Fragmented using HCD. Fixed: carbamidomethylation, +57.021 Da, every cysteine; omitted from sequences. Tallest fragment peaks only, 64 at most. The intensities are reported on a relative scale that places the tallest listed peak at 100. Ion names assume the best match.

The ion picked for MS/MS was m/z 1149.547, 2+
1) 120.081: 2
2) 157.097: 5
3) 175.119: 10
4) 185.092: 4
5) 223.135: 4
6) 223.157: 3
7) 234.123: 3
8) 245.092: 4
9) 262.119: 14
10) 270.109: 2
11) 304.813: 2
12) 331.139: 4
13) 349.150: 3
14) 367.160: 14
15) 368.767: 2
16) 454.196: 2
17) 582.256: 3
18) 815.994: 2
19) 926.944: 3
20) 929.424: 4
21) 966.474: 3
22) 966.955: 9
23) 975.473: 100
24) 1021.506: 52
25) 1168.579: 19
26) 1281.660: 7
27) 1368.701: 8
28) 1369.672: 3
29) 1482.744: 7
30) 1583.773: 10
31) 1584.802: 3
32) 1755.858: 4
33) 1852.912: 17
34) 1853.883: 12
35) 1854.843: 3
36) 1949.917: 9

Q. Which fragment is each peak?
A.
175.119: y_1
1021.506: y_8
1168.579: y_9
1281.660: y_10
1368.701: y_11
1482.744: y_12
1583.773: y_13
1755.858: y_15
1852.912: y_16
926.944: y_16²⁺
1949.917: y_17
975.473: y_17²⁺
262.119: b_2
349.150: b_3
966.474: y_17-H2O²⁺
966.955: y_17-NH3²⁺
245.092: b_2-NH3
331.139: b_3-H2O
582.256: b_6-H2O
234.123: a_2
157.097: int(SP-CO)
185.092: int(SP)
270.109: int(PGD)
367.160: int(PPGD)
120.081: immonium F

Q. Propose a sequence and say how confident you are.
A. NFSPPGDTNSLFPGTWYLER
Match confidence: near certain

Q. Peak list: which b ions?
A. b2 and b3.

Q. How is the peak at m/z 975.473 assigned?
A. You are looking at y_17²⁺ at m/z 975.473, which corresponds to the last 17 residues (PPGDTNSLFPGTWYLER), charge 2+.

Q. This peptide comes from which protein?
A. Hydroxymethylglutaryl-CoA synthase, mitochondrial (HMGCS2, P54868), residues 475 to 494.